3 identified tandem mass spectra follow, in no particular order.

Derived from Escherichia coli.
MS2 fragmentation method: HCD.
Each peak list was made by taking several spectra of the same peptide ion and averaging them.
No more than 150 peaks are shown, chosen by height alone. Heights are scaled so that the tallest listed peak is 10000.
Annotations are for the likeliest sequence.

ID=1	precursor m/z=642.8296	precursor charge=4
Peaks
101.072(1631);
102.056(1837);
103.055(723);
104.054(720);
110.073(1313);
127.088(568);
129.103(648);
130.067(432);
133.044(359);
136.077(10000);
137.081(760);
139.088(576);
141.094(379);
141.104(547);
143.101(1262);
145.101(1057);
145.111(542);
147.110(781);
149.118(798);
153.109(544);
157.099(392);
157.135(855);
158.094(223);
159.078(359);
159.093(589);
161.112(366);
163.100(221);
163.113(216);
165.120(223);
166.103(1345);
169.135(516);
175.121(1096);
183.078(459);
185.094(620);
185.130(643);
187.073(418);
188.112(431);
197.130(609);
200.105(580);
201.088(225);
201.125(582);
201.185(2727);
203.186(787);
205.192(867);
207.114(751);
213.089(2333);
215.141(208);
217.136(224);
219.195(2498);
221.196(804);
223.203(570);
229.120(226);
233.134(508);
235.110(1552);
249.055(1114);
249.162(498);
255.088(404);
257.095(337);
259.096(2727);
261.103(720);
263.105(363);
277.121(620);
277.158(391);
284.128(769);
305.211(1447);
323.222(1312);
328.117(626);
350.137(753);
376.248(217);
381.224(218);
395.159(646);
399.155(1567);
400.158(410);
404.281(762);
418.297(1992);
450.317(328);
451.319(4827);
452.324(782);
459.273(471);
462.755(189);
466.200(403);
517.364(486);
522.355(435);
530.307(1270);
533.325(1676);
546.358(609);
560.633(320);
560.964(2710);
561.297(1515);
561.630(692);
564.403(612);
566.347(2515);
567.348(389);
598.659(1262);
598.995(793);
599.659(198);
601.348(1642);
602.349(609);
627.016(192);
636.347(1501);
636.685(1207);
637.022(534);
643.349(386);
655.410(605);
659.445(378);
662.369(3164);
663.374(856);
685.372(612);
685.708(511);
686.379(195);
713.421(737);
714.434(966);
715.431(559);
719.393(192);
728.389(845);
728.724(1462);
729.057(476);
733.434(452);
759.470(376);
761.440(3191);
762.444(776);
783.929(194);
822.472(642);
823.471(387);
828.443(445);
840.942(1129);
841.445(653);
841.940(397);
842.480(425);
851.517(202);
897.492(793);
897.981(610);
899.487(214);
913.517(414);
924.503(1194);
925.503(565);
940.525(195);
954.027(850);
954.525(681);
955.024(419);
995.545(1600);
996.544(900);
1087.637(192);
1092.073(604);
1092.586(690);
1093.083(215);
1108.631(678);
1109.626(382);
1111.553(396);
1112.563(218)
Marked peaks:
451.319  y(1)+
566.347  y(2)+
713.421  y(3)+
828.443  y(4)+
899.487  y(5)+
1111.553  y(7)+
418.297  b(1)+
533.325  b(2)+
662.369  b(3)+
761.440  b(4)+
924.503  b(5)+
995.545  b(6)+
1108.631  b(7)+
733.434  a(4)+
284.128  internal ADP
328.117  internal DPD
350.137  internal YAD
399.155  internal ADPD
102.056  imm(E)
136.077  imm(Y)
305.211  tag ion
137.081  imm(Y) M+1
400.158  internal ADPD M+1
452.324  y(1)+ M+1
567.348  y(2)+ M+1
663.374  b(3)+ M+1
762.444  b(4)+ M+1
925.503  b(5)+ M+1
996.544  b(6)+ M+1
1109.626  b(7)+ M+1
1112.563  y(7)+ M+1
Sequence: (itraq8)-LDEVYALYADPDADFDK(itraq8)
Chance of being right: 99%
Not ruled out: nothing close

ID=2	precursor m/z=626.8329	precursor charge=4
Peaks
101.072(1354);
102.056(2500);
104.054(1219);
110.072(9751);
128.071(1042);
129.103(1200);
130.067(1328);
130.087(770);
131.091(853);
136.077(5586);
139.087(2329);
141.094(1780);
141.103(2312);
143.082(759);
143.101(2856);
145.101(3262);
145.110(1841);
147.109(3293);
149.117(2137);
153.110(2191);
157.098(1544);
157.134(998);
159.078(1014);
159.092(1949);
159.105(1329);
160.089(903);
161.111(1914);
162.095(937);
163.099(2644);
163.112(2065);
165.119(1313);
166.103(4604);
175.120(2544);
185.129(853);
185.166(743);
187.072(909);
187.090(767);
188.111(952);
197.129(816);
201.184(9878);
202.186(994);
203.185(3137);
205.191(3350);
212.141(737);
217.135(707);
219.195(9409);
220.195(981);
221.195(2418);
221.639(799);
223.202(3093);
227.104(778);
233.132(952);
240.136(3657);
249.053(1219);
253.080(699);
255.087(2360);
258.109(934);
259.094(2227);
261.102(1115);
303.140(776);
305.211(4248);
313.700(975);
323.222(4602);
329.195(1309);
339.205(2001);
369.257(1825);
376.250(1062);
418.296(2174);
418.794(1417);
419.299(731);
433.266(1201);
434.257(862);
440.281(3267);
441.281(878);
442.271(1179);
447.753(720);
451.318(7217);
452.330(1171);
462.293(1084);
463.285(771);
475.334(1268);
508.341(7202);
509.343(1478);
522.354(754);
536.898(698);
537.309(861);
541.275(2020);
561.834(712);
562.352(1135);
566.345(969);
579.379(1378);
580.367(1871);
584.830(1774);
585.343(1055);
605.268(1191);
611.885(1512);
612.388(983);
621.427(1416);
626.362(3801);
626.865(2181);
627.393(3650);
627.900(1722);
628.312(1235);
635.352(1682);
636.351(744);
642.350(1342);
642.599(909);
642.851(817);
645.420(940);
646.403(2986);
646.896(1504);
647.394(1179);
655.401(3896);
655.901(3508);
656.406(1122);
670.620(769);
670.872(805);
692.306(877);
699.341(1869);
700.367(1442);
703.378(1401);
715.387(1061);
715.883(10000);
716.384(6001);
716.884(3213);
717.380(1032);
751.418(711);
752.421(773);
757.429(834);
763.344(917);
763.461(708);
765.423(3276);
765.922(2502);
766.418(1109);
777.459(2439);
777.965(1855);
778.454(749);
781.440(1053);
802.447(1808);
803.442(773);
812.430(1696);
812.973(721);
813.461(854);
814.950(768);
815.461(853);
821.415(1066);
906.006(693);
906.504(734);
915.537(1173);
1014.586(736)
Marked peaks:
175.120  y(1)+
605.268  y(5)+
303.140  y(5)++
692.306  y(6)+
763.344  y(7)+
369.257  b(1)++
462.293  b(3)++
584.830  b(5)++
715.883  b(7)++
765.423  b(8)++
814.950  b(9)++
329.195  y(3)-CH4SO+
541.275  y(5)-CH4SO+
628.312  y(6)-CH4SO+
699.341  y(7)-CH4SO+
812.430  y(8)-CH4SO+
102.056  imm(E)
104.054  imm(M)
305.211  tag ion
716.384  b(7)++ M+1
716.884  b(7)++ M+2
717.380  b(7)++ M+3
765.922  b(8)++ M+1
766.418  b(8)++ M+2
815.461  b(9)++ M+1
Sequence: (itraq8)-K(itraq8)GEMNFDVVIASPDAM(ox)R
Chance of being right: 90%
Not ruled out: nothing close

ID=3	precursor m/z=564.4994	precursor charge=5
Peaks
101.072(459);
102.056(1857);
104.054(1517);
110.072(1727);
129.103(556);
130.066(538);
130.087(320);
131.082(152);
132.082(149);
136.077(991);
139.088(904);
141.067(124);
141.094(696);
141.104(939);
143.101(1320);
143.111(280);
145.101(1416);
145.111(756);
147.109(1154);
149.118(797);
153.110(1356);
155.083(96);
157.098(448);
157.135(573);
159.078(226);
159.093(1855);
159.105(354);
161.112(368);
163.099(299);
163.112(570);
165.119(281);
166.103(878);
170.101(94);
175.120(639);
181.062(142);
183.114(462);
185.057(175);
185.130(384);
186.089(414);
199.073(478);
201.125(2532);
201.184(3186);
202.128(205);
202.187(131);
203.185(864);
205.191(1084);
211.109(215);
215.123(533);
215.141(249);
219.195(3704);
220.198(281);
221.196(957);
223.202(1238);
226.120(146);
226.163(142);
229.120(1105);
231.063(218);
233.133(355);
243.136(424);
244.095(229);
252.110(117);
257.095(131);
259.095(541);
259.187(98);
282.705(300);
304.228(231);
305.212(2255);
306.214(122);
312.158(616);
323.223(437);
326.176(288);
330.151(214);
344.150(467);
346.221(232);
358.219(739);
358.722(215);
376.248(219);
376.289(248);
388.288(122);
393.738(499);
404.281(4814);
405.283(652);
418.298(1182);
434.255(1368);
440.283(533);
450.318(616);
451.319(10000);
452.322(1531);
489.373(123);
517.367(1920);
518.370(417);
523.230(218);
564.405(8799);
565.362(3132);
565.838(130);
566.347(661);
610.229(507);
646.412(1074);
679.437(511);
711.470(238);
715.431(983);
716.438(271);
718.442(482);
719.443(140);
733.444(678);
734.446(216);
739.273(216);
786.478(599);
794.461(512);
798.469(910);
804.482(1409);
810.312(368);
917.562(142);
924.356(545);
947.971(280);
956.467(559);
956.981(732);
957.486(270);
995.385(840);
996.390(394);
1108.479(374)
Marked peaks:
451.319  y(1)+
226.163  y(1)++
282.705  y(2)++
679.437  y(3)+
794.461  y(4)+
404.281  b(1)+
517.367  b(2)+
646.412  b(3)+
733.444  b(4)+
804.482  b(5)+
917.562  b(6)+
956.467  b(16)++
715.431  b(4)-H2O+
786.478  b(5)-H2O+
947.971  b(16)-NH3++
376.289  a(1)+
489.373  a(2)+
244.095  internal DGA
344.150  internal DID
102.056  imm(E)
110.072  imm(H)
305.212  tag ion
306.214  tag ion M+1
405.283  b(1)+ M+1
452.322  y(1)+ M+1
518.370  b(2)+ M+1
716.438  b(4)-H2O+ M+1
734.446  b(4)+ M+1
956.981  b(16)++ M+1
957.486  b(16)++ M+2
Sequence: (itraq8)-VLESAIANAEHNDGADIDDLK(itraq8)
Chance of being right: 99%
Not ruled out: nothing close